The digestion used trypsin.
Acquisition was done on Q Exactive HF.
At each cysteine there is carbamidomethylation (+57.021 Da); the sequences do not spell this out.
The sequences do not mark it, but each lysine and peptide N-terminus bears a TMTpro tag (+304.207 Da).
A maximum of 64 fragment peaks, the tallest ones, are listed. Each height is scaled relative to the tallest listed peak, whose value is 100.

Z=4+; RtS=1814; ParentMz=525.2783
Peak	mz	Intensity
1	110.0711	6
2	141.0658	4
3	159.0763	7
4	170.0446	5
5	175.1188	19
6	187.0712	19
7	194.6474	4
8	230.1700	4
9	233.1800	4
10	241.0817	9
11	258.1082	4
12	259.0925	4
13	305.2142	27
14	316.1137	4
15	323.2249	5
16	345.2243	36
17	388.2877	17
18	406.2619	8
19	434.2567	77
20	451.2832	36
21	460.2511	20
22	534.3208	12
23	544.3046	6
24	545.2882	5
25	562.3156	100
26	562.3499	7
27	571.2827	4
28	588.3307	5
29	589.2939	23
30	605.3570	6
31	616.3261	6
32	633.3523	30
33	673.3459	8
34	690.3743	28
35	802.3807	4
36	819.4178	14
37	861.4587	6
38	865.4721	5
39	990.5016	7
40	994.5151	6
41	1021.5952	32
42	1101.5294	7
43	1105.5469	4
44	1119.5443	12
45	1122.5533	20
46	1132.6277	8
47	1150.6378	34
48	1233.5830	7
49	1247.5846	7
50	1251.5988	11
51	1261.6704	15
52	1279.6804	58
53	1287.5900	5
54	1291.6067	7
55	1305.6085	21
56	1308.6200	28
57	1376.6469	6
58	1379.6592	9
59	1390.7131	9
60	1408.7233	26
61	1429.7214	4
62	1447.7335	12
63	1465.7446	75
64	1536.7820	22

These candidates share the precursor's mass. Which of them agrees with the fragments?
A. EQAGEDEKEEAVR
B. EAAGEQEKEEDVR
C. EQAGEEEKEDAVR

Best fit: C
Matched b and y ion counts: 11 for A, 4 for B and 15 for C.

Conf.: almost certain, 99%
Annotated peaks: 159.0763 = internal GE-CO | 175.1188 = y1 | 187.0712 = internal GE | 241.0817 = internal EE-H2O | 258.1082 = internal AGE | 259.0925 = internal EE | 305.2142 = cleaved tag | 316.1137 = internal GEE | 345.2243 = y3 | 406.2619 = a1 | 434.2567 = b1 | 460.2511 = y4 | 534.3208 = a2 | 544.3046 = b2-H2O | 545.2882 = b2-NH3 | 562.3156 = b2 | 562.3499 = internal EK | 571.2827 = y5-H2O | 589.2939 = y5 | 605.3570 = a3 | 616.3261 = b3-NH3 | 633.3523 = b3 | 673.3459 = b4-NH3 | 690.3743 = b4 | 819.4178 = b5 | 1021.5952 = y6 | 1132.6277 = y7-H2O | 1150.6378 = y7 | 1261.6704 = y8-H2O | 1279.6804 = y8 | 1390.7131 = y9-H2O | 1408.7233 = y9 | 1447.7335 = y10-H2O | 1465.7446 = y10 | 1536.7820 = y11